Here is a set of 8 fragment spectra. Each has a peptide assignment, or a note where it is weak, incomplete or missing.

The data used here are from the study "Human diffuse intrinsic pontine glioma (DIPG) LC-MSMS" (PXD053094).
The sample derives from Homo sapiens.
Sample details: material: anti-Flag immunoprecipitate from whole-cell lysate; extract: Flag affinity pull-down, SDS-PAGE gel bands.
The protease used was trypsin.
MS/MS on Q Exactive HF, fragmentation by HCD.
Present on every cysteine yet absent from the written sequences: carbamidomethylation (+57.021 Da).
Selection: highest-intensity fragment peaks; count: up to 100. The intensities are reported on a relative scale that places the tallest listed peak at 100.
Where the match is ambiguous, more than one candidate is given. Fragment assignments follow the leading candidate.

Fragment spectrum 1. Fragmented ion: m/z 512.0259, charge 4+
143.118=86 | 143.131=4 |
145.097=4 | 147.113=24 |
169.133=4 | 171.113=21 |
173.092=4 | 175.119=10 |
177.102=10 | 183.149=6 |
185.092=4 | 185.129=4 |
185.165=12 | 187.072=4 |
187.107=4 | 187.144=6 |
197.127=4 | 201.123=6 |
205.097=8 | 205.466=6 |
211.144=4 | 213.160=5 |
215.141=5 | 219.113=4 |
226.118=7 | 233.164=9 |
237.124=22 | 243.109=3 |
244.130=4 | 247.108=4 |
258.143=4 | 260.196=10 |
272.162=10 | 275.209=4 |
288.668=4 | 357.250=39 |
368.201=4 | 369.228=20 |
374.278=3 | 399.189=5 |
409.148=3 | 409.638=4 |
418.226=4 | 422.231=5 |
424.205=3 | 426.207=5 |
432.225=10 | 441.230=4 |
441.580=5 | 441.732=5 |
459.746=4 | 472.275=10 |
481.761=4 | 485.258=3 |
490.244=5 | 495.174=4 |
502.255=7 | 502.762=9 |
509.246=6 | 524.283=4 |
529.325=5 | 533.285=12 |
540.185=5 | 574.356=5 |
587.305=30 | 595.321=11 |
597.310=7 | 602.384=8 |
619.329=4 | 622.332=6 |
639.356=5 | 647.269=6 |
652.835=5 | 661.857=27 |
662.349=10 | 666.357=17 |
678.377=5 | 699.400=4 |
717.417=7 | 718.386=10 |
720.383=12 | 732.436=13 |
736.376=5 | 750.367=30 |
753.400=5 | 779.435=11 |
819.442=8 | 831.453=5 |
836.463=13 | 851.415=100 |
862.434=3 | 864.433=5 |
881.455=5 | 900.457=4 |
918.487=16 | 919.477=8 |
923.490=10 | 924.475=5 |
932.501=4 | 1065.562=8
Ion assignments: 147.113 -> y1 | 275.209 -> y2 | 374.278 -> y3 | 574.356 -> y5 | 732.436 -> y7 | 918.487 -> y9 | 459.746 -> y9^2+ | 1065.562 -> y10 | 533.285 -> y10^2+ | 639.356 -> b6 | 753.400 -> b7 | 881.455 -> b8 | 441.230 -> b8^2+ | 736.376 -> b14^2+ | 357.250 -> y3-NH3 | 422.231 -> y8-H2O^2+ | 524.283 -> y10-H2O^2+ | 509.246 -> b5-NH3 | 622.332 -> b6-NH3 | 368.201 -> b7-H2O^2+ | 864.433 -> b8-NH3 | 432.225 -> b8-H2O^2+ | 481.761 -> b9-H2O^2+
Best match: QGRPSINQVFGEGTEAVKK
Est. probability: 99%
Other possibilities: none found
Error: +2.1 ppm
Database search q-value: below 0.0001

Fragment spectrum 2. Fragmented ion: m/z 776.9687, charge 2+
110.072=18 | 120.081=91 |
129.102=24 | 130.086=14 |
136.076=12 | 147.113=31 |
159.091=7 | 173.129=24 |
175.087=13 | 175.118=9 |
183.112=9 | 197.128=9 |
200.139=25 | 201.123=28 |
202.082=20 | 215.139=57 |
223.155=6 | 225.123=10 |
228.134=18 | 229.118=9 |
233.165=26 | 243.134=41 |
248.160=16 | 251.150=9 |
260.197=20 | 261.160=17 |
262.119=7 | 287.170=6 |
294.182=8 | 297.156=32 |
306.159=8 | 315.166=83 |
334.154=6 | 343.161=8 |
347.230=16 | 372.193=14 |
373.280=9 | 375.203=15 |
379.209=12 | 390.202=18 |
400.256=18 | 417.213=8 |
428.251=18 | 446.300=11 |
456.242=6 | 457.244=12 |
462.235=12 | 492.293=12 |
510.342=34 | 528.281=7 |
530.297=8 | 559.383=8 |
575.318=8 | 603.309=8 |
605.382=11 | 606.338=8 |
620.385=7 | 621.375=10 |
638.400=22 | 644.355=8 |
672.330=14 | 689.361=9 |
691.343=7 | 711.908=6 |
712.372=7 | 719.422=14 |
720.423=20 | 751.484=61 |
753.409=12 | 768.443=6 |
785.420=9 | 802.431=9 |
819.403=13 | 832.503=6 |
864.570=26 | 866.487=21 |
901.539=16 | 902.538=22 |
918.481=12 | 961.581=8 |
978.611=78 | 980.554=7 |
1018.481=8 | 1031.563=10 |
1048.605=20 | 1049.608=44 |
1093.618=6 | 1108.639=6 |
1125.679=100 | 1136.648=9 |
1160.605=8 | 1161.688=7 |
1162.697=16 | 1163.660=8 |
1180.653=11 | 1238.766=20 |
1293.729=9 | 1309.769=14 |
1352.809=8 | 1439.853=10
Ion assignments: 147.113 -> y1 | 260.197 -> y2 | 373.280 -> y3 | 510.342 -> y4 | 638.400 -> y5 | 751.484 -> y6 | 864.570 -> y7 | 978.611 -> y8 | 1125.679 -> y9 | 1238.766 -> y10 | 1352.809 -> y11 | 1439.853 -> y12 | 720.423 -> y12^2+ | 201.123 -> b2 | 315.166 -> b3 | 428.251 -> b4 | 575.318 -> b5 | 689.361 -> b6 | 1180.653 -> b10 | 1293.729 -> b11 | 129.102 -> y1-H2O | 130.086 -> y1-NH3 | 621.375 -> y5-NH3 | 961.581 -> y8-NH3 | 1108.639 -> y9-NH3 | 711.908 -> y12-NH3^2+ | 183.112 -> b2-H2O | 297.156 -> b3-H2O | 672.330 -> b6-NH3 | 785.420 -> b7-NH3 | 173.129 -> a2 | 287.170 -> a3 | 400.256 -> a4 | 768.443 -> prec-NH3^2+ | 200.139 -> int NL-CO | 202.082 -> int SN | 223.155 -> int HI-CO | 228.134 -> int NL | 233.165 -> int LF-CO | 251.150 -> int HI | 261.160 -> int LF | 262.119 -> int FN | 375.203 -> int NLF | 379.209 -> int LQH | 462.235 -> int SNLF | 492.293 -> int ILQH | 110.072 -> imm. H | 120.081 -> imm. F
Best match: ISNLFNILQHILK
Est. probability: 99%
Other possibilities: none found
Error: +5.9 ppm
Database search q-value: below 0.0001

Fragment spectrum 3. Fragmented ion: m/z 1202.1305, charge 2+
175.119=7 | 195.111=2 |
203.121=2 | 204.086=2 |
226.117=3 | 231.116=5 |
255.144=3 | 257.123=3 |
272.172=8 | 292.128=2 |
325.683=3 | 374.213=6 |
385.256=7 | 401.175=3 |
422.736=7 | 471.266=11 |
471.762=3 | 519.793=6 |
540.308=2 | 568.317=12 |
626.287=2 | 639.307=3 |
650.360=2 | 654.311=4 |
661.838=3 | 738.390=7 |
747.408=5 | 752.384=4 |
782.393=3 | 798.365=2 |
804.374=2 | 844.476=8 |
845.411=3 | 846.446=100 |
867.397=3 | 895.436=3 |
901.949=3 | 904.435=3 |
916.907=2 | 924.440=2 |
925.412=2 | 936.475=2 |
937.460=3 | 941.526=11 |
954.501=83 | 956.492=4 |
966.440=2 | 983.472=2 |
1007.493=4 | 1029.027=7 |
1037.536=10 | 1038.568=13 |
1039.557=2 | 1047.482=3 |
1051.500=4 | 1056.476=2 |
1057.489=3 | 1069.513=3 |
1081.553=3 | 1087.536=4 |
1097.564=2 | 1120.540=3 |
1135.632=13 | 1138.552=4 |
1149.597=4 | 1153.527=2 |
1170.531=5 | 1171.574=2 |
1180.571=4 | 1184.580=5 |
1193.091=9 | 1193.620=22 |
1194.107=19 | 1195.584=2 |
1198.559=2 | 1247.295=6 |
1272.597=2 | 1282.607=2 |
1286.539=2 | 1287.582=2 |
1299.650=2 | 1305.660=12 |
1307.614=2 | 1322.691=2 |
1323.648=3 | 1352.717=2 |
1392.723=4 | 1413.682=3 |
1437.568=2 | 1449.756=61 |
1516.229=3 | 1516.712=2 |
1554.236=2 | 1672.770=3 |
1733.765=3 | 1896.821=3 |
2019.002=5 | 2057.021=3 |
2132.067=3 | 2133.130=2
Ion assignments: 175.119 -> y1 | 272.172 -> y2 | 385.256 -> y3 | 954.501 -> y8 | 1322.691 -> y11 | 661.838 -> y11^2+ | 846.446 -> y15^2+ | 1037.536 -> y19^2+ | 231.116 -> b2 | 1449.756 -> b14 | 2019.002 -> b19 | 2132.067 -> b20 | 255.144 -> y2-NH3 | 1305.660 -> y11-NH3 | 895.436 -> y16-NH3^2+ | 2057.021 -> y19-NH3 | 1029.027 -> y19-NH3^2+ | 203.121 -> a2 | 1193.620 -> prec-NH3^2+ | 257.123 -> int QQ
Best match: MVVPGLDGAQIPRDPSQQELPR
Est. probability: 90%
Other possibilities: none found
Error: +3.7 ppm
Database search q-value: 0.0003

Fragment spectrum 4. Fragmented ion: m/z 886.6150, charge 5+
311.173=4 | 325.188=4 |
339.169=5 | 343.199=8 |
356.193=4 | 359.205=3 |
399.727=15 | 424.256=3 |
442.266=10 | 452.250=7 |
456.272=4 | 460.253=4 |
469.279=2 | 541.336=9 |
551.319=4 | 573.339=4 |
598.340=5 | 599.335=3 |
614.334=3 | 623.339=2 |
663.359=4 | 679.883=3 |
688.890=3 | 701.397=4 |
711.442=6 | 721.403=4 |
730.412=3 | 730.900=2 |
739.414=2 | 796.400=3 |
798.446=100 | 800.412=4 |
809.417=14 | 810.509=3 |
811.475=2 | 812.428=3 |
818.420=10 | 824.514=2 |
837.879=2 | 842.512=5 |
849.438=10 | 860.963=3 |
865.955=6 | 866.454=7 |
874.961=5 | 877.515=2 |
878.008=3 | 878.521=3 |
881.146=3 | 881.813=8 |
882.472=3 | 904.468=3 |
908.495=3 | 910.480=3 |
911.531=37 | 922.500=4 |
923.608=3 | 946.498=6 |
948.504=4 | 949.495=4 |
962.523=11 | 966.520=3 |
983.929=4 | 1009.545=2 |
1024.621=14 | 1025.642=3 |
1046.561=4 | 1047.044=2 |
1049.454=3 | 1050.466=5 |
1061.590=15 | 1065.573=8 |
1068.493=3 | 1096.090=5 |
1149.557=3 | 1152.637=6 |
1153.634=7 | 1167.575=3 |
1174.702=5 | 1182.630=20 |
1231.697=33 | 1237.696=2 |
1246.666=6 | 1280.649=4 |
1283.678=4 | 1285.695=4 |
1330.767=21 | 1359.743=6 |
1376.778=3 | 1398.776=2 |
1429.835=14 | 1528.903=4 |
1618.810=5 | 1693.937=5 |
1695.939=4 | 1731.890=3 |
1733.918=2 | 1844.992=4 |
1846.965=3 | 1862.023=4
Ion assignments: 849.438 -> y7 | 946.498 -> y8 | 837.879 -> y14^2+ | 983.929 -> y16^2+ | 1049.454 -> y17^2+ | 904.468 -> b9
Best match: YPTSIASLAFSNDGTTLAIASSYMYEMDDTEHPEDGIFIR
Est. probability: 60%
Other possibilities: none found

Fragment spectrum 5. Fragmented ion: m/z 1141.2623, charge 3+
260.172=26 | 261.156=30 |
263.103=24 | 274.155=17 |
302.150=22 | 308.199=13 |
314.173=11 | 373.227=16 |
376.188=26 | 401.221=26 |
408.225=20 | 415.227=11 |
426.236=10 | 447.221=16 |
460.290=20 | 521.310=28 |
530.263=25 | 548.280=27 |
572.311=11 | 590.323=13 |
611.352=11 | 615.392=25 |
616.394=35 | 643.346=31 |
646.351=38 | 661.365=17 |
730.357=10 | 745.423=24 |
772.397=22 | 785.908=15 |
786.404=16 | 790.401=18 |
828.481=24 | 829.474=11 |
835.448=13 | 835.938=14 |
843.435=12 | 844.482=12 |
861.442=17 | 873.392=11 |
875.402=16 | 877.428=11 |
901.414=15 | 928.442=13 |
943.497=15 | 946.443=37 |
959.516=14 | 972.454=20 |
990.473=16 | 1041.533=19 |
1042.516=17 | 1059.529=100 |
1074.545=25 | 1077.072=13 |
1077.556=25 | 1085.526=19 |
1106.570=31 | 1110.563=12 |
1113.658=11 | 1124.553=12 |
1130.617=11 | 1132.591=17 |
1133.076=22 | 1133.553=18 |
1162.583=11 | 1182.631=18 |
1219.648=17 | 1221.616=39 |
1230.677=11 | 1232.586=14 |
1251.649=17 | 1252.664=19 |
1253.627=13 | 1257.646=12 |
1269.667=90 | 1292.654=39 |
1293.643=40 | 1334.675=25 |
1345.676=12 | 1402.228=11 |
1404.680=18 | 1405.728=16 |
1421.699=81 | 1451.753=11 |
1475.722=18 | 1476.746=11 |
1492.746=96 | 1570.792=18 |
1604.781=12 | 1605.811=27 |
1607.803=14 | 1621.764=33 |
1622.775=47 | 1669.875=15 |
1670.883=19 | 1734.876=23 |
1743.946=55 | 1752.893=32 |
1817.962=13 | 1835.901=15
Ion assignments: 261.156 -> y2 | 408.225 -> y3 | 521.310 -> y4 | 828.481 -> y7 | 943.497 -> y8 | 1106.570 -> y9 | 1219.648 -> y10 | 1334.675 -> y11 | 1421.699 -> y12 | 1492.746 -> y13 | 1605.811 -> y14 | 1752.893 -> y15 | 1077.072 -> y19^2+ | 314.173 -> b3 | 875.402 -> b7 | 946.443 -> b8 | 1059.529 -> b9 | 530.263 -> b9^2+ | 1269.667 -> b11 | 1570.792 -> b14 | 785.908 -> b14^2+ | 1669.875 -> b15 | 835.448 -> b15^2+ | 1404.680 -> y12-NH3 | 1475.722 -> y13-NH3 | 1734.876 -> y15-H2O | 928.442 -> b8-H2O | 1041.533 -> b9-H2O | 1042.516 -> b9-NH3 | 1251.649 -> b11-H2O | 1405.728 -> b13-H2O | 302.150 -> int PGF | 308.199 -> int PLP | 401.221 -> int PGFV | 611.352 -> int PLPGFV | 786.404 -> b14^2+ 13C | 1670.883 -> b15 13C
Best match: EALFYNHALPLPGFVFLASDIYDHAVLFNK
Est. probability: 99%
Other possibilities: none found
Error: +3.0 ppm
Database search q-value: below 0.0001

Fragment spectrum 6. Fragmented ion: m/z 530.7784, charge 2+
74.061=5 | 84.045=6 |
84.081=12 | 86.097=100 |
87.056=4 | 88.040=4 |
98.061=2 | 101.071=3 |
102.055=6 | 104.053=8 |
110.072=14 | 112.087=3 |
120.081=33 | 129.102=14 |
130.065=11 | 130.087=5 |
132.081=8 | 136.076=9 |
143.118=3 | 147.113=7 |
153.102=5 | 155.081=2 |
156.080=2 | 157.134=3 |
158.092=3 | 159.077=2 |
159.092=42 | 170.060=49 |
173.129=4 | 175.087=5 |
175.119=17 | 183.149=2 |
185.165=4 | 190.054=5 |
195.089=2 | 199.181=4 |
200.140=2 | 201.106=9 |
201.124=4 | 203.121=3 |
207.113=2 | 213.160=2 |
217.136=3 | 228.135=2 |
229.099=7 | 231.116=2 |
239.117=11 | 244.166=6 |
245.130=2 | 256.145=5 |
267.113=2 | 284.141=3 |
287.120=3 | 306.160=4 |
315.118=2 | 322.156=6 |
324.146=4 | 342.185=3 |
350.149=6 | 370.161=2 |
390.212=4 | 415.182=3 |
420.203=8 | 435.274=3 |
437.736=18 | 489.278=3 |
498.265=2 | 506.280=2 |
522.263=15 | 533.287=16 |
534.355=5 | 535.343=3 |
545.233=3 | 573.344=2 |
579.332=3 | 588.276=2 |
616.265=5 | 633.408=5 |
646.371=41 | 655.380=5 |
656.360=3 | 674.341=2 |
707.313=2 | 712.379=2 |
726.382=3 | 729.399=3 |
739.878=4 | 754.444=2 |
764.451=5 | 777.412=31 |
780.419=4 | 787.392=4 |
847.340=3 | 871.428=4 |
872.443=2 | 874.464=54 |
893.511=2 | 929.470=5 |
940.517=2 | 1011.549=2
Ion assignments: 175.119 -> y1 | 306.160 -> y2 | 420.203 -> y3 | 533.287 -> y4 | 646.371 -> y5 | 777.412 -> y6 | 874.464 -> y7 | 437.736 -> y7^2+ | 284.141 -> b2 | 415.182 -> b3 | 158.092 -> y1-NH3 | 256.145 -> a2 | 522.263 -> prec-NH3^2+ | 200.140 -> int LN-CO | 201.106 -> int PM-CO | 217.136 -> int ML-CO | 228.135 -> int LN | 229.099 -> int PM | 245.130 -> int ML | 342.185 -> int PML | 86.097 -> imm. L/I | 87.056 -> imm. N | 104.053 -> imm. M | 112.087 -> imm. R-NH3 | 159.092 -> imm. W
Best match: WPMLLNMR
Est. probability: 99%
Other possibilities: none found
Error: +6.1 ppm
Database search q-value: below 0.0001

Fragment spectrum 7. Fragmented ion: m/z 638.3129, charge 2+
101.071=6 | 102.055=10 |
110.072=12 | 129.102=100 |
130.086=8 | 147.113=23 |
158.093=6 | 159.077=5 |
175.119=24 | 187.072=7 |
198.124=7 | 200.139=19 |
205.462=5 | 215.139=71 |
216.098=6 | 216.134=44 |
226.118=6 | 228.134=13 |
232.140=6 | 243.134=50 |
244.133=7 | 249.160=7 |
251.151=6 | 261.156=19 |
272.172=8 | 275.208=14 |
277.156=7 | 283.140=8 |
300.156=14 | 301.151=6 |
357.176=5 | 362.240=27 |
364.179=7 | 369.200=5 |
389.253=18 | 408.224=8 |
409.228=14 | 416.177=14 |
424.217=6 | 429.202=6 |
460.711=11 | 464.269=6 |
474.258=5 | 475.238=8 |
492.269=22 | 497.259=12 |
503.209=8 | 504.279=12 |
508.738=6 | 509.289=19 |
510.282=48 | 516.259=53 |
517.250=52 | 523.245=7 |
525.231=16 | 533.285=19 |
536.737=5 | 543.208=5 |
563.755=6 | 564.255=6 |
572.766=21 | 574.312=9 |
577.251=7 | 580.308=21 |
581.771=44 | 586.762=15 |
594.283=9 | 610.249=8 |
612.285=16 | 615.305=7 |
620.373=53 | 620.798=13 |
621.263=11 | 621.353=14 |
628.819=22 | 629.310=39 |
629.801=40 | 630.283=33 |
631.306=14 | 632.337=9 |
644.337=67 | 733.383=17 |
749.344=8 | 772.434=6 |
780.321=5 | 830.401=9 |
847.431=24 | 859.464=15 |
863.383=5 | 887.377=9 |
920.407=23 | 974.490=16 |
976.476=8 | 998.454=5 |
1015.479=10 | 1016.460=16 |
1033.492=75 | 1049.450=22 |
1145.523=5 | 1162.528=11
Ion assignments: 147.113 -> y1 | 261.156 -> y2 | 389.253 -> y3 | 504.279 -> y4 | 632.337 -> y5 | 733.383 -> y6 | 847.431 -> y7 | 424.217 -> y7^2+ | 976.476 -> y8 | 1033.492 -> y9 | 517.250 -> y9^2+ | 1162.528 -> y10 | 581.771 -> y10^2+ | 243.134 -> b2 | 300.156 -> b3 | 429.202 -> b4 | 887.377 -> b8 | 1015.479 -> b9 | 129.102 -> y1-H2O | 130.086 -> y1-NH3 | 244.133 -> y2-NH3 | 615.305 -> y5-NH3 | 830.401 -> y7-NH3 | 1016.460 -> y9-NH3 | 508.738 -> y9-NH3^2+ | 1145.523 -> y10-NH3 | 572.766 -> y10-H2O^2+ | 525.231 -> b5-H2O | 998.454 -> b9-NH3 | 215.139 -> a2 | 629.310 -> prec-H2O^2+ | 629.801 -> prec-NH3^2+ | 101.071 -> imm. Q | 102.055 -> imm. E
Best match: LEGENTQDKNK
Est. probability: 99%
Other possibilities: none found
Error: +0.8 ppm
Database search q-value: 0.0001

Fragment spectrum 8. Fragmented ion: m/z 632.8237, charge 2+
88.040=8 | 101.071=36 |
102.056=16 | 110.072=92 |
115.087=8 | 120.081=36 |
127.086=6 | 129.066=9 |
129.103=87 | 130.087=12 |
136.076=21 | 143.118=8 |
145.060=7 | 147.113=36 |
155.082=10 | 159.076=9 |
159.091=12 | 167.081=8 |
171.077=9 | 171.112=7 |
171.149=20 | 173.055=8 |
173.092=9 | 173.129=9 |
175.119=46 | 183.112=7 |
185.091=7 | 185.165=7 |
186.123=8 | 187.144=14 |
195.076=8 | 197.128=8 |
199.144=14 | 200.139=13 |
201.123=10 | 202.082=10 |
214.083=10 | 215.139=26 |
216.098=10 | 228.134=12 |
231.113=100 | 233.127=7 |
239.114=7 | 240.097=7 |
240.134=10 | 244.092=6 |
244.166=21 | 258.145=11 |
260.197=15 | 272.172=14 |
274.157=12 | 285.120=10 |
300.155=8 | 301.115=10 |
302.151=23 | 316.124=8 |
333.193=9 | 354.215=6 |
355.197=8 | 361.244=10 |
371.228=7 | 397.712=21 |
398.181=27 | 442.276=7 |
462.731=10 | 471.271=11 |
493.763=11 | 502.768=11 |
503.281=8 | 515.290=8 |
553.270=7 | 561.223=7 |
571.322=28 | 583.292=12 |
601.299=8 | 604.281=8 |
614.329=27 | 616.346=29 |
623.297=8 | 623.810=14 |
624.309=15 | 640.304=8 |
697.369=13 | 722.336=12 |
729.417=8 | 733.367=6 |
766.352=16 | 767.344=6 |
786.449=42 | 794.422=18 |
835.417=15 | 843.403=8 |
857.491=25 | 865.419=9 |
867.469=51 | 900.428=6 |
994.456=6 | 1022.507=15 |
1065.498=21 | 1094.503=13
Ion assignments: 175.119 -> y1 | 471.271 -> y5 | 697.369 -> y7 | 794.422 -> y8 | 397.712 -> y8^2+ | 1022.507 -> y12 | 300.155 -> b3 | 583.292 -> y6-NH3 | 102.056 -> a1 | 215.139 -> a2 | 623.810 -> prec-H2O^2+ | 624.309 -> prec-NH3^2+
Best match: ELGGGGPPEPAGAR
Est. probability: 90%
Other possibilities: none found
Error: +9.5 ppm
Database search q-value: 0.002